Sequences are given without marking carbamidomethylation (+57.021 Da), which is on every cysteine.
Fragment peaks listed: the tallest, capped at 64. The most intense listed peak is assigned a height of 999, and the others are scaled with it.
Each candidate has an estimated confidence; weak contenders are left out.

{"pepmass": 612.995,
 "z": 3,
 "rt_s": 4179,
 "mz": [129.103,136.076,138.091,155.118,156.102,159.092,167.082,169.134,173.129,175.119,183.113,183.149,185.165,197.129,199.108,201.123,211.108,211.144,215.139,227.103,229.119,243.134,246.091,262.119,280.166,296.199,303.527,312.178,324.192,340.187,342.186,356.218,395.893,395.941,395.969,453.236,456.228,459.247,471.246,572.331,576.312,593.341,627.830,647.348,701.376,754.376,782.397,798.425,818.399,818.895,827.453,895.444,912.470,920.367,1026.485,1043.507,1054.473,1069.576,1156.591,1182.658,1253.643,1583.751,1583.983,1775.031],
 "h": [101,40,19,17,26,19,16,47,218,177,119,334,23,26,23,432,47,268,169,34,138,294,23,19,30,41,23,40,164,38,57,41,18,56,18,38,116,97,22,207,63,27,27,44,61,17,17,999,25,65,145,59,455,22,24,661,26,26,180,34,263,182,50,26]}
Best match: EVIELPLMNPELFHR, 99%
Modifications: none
Molecular formula: C84H133N21O23S
Theoretical neutral mass: 1835.9604 Da
Matched intensity: 77%
Order taken from the database: E1-V2, I3-E4
Fragment ions: 175.119 = y1 | 183.149 = int LP-28 | 199.108 = int PE-28 | 201.123 = a2 | 211.108 = b2-18 | 211.144 = int LP | 215.139 = int IE-28 | 227.103 = int PE | 229.119 = b2 | 243.134 = int IE | 246.091 = int MN | 312.178 = y2 | 324.192 = b3-18 | 340.187 = int ELP | 342.186 = y5-18^2 | 356.218 = int IEL | 453.236 = b4-18 | 456.228 = int PLMN | 459.247 = y3 | 471.246 = b4 | 572.331 = y4 | 701.376 = y5 | 798.425 = y6 | 895.444 = y7-17 | 912.470 = y7 | 1026.485 = y8-17 | 1043.507 = y8 | 1156.591 = y9 | 1253.643 = y10

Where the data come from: Sample: Schistosoma mansoni. Recorded for this sample: material: esophageal fragment; time: adult, 45 days after mouse infection. enzyme=trypsin.